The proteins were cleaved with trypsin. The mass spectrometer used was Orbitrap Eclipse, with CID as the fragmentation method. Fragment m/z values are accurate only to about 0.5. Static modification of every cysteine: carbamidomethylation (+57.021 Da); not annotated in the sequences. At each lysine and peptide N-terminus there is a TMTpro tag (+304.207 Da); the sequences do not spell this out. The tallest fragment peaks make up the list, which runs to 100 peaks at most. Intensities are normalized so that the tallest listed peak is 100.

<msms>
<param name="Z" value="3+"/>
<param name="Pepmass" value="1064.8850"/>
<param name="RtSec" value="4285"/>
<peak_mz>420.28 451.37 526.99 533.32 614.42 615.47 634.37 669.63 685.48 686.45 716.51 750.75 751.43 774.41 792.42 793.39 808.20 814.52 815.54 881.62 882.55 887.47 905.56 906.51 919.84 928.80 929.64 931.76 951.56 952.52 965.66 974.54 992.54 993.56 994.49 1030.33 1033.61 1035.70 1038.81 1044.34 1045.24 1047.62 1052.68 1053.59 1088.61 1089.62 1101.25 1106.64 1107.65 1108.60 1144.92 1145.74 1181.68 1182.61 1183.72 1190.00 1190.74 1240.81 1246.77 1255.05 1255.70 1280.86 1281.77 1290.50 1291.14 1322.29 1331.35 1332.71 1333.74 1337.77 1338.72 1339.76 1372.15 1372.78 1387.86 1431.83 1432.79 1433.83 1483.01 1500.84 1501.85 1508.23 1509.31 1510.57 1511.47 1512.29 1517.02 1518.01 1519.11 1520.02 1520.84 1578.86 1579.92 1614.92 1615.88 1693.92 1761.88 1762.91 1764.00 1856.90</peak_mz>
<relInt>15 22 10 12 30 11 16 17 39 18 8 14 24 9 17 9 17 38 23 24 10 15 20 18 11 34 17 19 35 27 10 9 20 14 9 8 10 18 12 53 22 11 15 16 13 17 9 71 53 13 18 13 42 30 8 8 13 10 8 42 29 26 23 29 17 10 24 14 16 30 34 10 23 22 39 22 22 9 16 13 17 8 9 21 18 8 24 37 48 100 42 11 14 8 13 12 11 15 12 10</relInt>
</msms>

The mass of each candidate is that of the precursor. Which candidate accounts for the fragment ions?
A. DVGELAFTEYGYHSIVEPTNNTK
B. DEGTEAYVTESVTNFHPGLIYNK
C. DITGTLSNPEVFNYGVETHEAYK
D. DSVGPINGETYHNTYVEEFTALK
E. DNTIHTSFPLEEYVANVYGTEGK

C fits best.

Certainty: very strong
Ion assignments:
451.37,y1 +K
614.42,y2 +Y
685.48,y3 +A
814.52,y4 +E
951.56,y5 +H
1052.68,y6 +T
526.99,y6++
1181.68,y7 +E
1337.77,y9 +GV
669.63,y9++
1500.84,y10 +Y
1614.92,y11 +N
808.20,y11++
1761.88,y12 +F
881.62,y12++
1044.34,y15++ +PEV
1101.25,y16++ +N
1144.92,y17++ +S
420.28,b1 +D
533.32,b2 +I
634.37,b3 +T
792.42,b5 +GT
905.56,b6 +L
992.54,b7 +S
1106.64,b8 +N
1332.71,b10 +PE
1431.83,b11 +V
716.51,b11++
1578.86,b12 +F
928.80,b14++ +NY
1190.00,b19++
1255.05,b20++ +E
1290.50,b21++ +A
1088.61,b8-H2O
1089.62,b8-NH3
887.47,b6-H2O or y21+++
615.47,y2 13C
686.45,y3 13C
793.39,b5 13C
815.54,y4 13C
993.56,b7 13C
1107.65,b8 13C
1182.61,y7 13C
1432.79,b11 13C